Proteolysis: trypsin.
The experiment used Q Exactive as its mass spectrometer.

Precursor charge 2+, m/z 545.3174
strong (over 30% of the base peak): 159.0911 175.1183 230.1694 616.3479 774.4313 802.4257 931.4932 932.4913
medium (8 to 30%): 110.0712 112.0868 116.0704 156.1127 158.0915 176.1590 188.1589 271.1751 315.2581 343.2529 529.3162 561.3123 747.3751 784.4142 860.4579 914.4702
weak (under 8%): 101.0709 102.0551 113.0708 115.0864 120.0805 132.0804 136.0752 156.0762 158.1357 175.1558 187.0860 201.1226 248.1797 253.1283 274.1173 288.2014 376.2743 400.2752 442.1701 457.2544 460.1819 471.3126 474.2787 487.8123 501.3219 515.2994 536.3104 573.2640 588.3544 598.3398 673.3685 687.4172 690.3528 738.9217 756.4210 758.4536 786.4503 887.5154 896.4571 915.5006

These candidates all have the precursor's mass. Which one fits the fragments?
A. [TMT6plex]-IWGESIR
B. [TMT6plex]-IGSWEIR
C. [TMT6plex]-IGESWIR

C.

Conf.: firm
Labelled peaks:
- 175.1183: y1
- 288.2014: y2
- 474.2787: y3
- 561.3123: y4
- 690.3528: y5
- 747.3751: y6
- 343.2529: b1
- 400.2752: b2
- 529.3162: b3
- 616.3479: b4
- 802.4257: b5
- 158.0915: y1-NH3
- 271.1751: y2-NH3
- 457.2544: y3-NH3
- 598.3398: b4-H2O
- 784.4142: b5-H2O
- 315.2581: a1
- 501.3219: a3
- 588.3544: a4
- 774.4313: a5
- 536.3104: parent-H2O 2+
- 274.1173: internal SW
- 460.1819: internal GESW
- 102.0551: immonium E
- 112.0868: immonium R-NH3
- 159.0911: immonium W
- 230.1694: whole tag